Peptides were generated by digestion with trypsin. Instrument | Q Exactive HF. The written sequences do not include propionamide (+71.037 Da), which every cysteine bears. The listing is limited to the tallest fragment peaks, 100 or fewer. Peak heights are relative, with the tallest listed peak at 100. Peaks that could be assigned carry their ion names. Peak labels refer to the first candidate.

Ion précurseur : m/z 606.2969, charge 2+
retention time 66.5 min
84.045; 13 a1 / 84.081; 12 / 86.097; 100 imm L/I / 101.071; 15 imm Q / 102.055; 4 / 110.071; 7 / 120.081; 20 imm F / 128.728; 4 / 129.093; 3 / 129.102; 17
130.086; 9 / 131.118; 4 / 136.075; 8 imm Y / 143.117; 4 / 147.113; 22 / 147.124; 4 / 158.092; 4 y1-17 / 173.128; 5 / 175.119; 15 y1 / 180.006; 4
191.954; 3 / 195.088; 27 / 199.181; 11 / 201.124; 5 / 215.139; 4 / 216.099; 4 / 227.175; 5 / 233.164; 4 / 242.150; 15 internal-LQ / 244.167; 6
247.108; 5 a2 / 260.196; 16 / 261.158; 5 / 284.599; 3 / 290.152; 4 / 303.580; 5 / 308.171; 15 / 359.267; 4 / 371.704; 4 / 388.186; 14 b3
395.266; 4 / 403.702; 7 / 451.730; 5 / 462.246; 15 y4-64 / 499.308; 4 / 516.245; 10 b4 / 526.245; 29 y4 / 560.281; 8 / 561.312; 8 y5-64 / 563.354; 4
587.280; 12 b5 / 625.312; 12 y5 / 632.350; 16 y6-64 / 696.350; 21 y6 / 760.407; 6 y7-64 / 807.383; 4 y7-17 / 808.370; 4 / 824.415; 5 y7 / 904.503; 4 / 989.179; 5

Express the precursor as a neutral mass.
1210.579 Da; that is (m/z − 1.00728) times 2.

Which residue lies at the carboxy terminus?
Residue: arginine (R).

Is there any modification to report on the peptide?
Yes, report cyclisation to pyroglutamate on the N-terminus and oxidation on M8.

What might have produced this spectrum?
  (-17.03)-QYLQAVGM(+15.99)FR (secure, 99%)

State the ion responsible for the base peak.
The ion imm L/I accounts for m/z 86.097: the immonium ion of leucine or isoleucine.

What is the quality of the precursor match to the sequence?
Computed m/z 606.2975, giving -1.0 ppm error.

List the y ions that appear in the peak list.
y1, y4, y5, y6 and y7.